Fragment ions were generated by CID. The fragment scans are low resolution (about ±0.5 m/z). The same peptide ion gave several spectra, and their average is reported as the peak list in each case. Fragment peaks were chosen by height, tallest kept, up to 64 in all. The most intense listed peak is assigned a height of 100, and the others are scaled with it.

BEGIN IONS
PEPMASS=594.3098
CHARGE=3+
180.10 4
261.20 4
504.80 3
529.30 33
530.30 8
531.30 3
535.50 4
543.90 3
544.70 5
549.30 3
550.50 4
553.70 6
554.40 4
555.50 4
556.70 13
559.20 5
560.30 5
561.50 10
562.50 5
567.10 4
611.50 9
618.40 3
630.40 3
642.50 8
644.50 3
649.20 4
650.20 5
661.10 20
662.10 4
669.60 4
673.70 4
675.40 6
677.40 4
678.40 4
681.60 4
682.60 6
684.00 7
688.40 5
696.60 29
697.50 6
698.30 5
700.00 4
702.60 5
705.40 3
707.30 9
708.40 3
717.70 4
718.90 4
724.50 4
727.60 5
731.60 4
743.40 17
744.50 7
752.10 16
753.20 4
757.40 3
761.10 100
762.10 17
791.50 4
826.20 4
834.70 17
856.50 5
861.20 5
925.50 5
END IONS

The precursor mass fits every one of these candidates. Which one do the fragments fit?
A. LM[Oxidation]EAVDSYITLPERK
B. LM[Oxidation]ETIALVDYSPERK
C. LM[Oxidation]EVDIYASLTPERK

A fits best.

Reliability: 0.99
Peak annotations: 261.20 [b2] | 529.30 [y4] | 530.30 [y4 13C] | 556.70 [y14^3+] | 561.50 [b10-H2O^2+] | 611.50 [y10^2+] | 642.50 [y5] | 661.10 [y11^2+] | 696.60 [y12^2+] | 743.40 [y6] | 744.50 [y6 13C] | 752.10 [y13-H2O^2+] | 761.10 [y13^2+] | 834.70 [y14^2+] | 856.50 [y7] | 925.50 [b8]